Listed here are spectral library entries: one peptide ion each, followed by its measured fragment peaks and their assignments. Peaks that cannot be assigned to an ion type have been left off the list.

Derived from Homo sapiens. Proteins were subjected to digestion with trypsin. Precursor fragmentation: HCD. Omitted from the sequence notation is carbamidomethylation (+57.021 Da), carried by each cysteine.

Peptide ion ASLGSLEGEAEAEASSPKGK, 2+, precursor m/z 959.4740
129.102 12 y1-H2O
159.076 6 b2
173.129 11 internal SL-CO
201.087 7 internal EA
201.123 12 internal SL
204.134 16 y2
226.155 37 internal PK
240.134 23 internal SLG-H2O
243.134 11 internal LE
254.150 21 b3-H2O
258.145 18 internal SLG
272.124 6 internal AEA
300.156 6 internal LEG
313.187 11 internal SPK
329.182 13 b4
332.229 8 y3
370.208 10 internal SPKG
387.187 12 internal GSLE
398.203 27 b5-H2O
411.271 9 y4-H2O
416.214 11 b5
429.282 100 y4
511.287 13 b6-H2O
516.314 32 y5
585.334 6 y6-H2O
603.346 33 y6
640.330 5 b7-H2O
674.383 45 y7
785.417 5 y8-H2O
803.426 24 y8
874.463 41 y9
1003.507 29 y10
1074.542 48 y11
1185.579 6 y12-H2O
1203.584 18 y12
1242.601 10 y13-H2O
1260.606 88 y13
1371.635 13 y14-H2O
1389.649 63 y14
1502.731 23 y15
1589.765 13 y16
1646.790 18 y17
Reliability: 0.99

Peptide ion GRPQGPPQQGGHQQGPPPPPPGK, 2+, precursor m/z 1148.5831
167.117 6 internal PP-CO
195.114 6 internal PP
197.103 14 b2-NH3
214.130 19 b2
301.184 9 y3
398.239 38 y4
495.293 73 y5
592.345 96 y6
689.397 53 y7
755.865 26 b15++
786.452 36 y8
804.392 59 b16++
843.470 22 y9
852.917 88 b17++
892.430 5 b18-H2O++
892.930 12 b18-NH3++
901.445 100 b18++
941.454 14 b19-NH3++
946.481 15 b9
949.970 86 b19++
998.492 24 b20++
1003.510 5 b10
1075.544 10 b22++
1139.580 22 precursor-H2O++
1140.076 65 precursor-NH3++
1325.643 11 b13
1453.700 33 b14
1493.703 9 b15-NH3
1510.721 76 b15
1607.778 46 b16
1704.830 34 b17
1773.882 15 a18
1800.906 6 y18
1801.882 23 b18
Reliability: 0.99

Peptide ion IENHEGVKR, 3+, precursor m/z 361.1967
158.093 12 y1-NH3
175.119 100 y1
215.140 17 a2
303.215 15 y2
363.140 27 internal ENH-H2O
363.206 59 y6++
381.150 24 internal ENH
411.714 21 y7-NH3++
420.228 38 y7++
459.303 65 y4
475.743 47 y8-H2O++
476.237 26 y8-NH3++
484.750 20 y8++
570.342 13 y5-H2O
588.347 92 y5
725.406 20 y6
Reliability: 0.99